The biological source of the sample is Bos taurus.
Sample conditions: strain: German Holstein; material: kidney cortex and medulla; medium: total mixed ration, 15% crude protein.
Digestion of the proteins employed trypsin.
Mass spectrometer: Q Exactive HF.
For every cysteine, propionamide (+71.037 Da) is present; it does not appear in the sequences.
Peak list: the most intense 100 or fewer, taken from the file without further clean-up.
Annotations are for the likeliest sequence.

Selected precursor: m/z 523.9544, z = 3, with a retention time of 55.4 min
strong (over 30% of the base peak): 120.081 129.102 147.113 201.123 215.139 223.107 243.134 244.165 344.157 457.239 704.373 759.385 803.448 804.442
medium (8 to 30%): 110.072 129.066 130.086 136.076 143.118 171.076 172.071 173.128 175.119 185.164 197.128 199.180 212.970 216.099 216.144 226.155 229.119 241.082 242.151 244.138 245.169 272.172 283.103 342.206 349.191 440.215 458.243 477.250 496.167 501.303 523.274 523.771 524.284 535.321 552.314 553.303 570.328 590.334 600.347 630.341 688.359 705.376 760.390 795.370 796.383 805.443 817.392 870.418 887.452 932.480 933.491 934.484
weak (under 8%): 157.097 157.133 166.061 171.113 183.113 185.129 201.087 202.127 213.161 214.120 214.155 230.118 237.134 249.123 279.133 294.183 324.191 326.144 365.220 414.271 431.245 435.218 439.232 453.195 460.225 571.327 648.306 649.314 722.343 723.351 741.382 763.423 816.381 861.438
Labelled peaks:
147.113	y1
244.165	y2
414.271	y4
501.303	y5
630.341	y6
759.385	y7
887.452	y8
216.099	b2
344.157	b3
457.239	b4
570.328	b5
129.102	y1-18
130.086	y1-17
226.155	y2-18
242.151	y5-18^2
741.382	y7-18
870.418	y8-17
435.218	y8-18^2
326.144	b3-18
439.232	b4-18
440.215	b4-17
552.314	b5-18
553.303	b5-17
245.169	y2 isotope
458.243	b4 isotope
571.327	b5 isotope
760.390	y7 isotope
Top hit: NTQIIIQEESGIPK
Confidence in the match: 99%
PTMs: none; Bond coverage: 11 of 13; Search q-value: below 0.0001; Protein: Methylmalonyl-CoA mutase, mitochondrial (MMUT, Q9GK13); Organism: Bos taurus; Precursor neutral mass: 1568.841 Da; Order taken from the database: N1-T2, G11-I12